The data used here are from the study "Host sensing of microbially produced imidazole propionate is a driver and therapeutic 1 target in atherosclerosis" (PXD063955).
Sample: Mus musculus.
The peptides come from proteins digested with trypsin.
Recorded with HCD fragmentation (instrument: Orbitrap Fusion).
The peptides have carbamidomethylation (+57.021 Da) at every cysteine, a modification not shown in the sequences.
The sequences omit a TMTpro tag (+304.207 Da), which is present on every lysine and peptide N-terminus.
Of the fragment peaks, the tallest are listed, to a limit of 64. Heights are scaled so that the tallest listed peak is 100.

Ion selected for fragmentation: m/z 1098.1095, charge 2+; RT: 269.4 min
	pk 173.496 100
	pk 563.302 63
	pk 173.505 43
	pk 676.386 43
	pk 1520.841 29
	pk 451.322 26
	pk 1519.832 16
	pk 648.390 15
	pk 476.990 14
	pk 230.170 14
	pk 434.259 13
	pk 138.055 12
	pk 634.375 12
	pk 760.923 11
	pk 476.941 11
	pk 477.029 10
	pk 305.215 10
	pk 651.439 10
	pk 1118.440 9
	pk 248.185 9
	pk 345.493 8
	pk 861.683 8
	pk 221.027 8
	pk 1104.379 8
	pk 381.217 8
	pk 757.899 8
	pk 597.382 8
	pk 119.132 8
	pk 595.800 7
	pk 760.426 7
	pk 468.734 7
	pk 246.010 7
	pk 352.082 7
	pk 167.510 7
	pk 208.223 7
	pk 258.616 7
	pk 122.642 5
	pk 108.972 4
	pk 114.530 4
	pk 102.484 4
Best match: EELPPSVLDEMSLK
Probability: 90%
Competing matches: none close
Modifications: only the fixed ones
Formula: C85[13C]14H165N17[15N]4O31S
Share of listed intensity explained: 36%
Bonds covered: 5 of 13
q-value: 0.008
Protein match: Caspase-8 (Casp8, O89110)
Location: 193-206
Precursor neutral mass: 2194.204 Da
Peak labels: tag ion at 305.215 | internal PPSV at 381.217 | b1+ at 434.259 | y1+ at 451.322 | b2+ at 563.302 | a3+ at 648.390 | y3+ at 651.439 | b3+ at 676.386 | y11++ at 760.426 | y11++ isotope at 760.923 | y11+ at 1519.832